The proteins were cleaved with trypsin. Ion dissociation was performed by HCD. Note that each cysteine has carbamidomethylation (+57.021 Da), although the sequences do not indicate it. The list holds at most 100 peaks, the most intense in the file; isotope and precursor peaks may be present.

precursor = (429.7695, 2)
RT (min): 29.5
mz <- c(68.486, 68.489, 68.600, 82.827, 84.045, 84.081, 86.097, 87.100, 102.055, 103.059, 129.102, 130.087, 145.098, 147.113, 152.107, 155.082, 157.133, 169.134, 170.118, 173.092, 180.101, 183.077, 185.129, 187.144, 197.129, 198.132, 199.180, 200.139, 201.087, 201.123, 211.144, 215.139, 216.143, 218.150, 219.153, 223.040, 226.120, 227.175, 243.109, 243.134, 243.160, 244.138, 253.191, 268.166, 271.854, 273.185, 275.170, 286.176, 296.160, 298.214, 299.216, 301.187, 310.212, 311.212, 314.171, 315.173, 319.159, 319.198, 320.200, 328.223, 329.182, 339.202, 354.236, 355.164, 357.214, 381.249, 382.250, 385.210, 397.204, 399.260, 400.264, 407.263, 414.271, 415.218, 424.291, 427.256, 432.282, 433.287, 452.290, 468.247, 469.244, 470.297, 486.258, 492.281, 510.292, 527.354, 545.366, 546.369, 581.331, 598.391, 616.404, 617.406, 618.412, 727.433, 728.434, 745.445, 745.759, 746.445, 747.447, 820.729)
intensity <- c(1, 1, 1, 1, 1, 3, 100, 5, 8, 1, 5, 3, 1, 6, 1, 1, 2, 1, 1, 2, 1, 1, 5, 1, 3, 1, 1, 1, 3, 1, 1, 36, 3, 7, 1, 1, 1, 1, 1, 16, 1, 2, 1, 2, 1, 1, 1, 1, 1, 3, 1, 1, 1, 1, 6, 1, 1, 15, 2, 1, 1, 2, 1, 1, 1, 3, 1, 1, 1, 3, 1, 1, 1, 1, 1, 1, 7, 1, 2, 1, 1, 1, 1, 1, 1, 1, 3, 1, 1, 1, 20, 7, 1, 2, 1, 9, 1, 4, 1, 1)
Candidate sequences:
- LEALLTAK [0.99]
Modifications: none
Elemental formula: C39H71N9O12
Monoisotopic mass: 857.5222 Da
Precursor error: +2.6 ppm
Intensity explained: 91%
Bonds covered: 7 of 7
Order taken from the database: none
Ions assigned:
mz,ion
84.045,E-H2O immonium
84.081,K-NH3 immonium
86.097,L/I immonium
87.100,L/I immonium M+1
102.055,E immonium
103.059,E immonium M+1
129.102,y1-H2O
130.087,y1-NH3
145.098,internal TA-CO
147.113,y1
155.082,internal TA-H2O
157.133,internal AL-CO
173.092,internal TA
183.077,internal EA-H2O
185.129,internal AL
199.180,internal LL-CO
200.139,y2-H2O
201.087,internal EA
201.123,y2-NH3
215.139,a2
216.143,a2 M+1
218.150,y2
219.153,y2 M+1
227.175,internal LL
243.134,b2
244.138,b2 M+1
273.185,y5^2
286.176,a3
296.160,b3-H2O
298.214,internal ALL
299.216,internal ALL M+1
301.187,y3-H2O
310.212,internal LLT-H2O
314.171,b3
315.173,b3 M+1
319.198,y3
320.200,y3 M+1
328.223,internal LLT
399.260,a4
400.264,a4 M+1
414.271,y4-H2O
427.256,b4
432.282,y4
433.287,y4 M+1
527.354,y5-H2O
545.366,y5
546.369,y5 M+1
598.391,y6-H2O
616.404,y6
617.406,y6 M+1
618.412,y6 M+2
727.433,y7-H2O
728.434,y7-H2O M+1
745.445,y7
746.445,y7 M+1
747.447,y7 M+2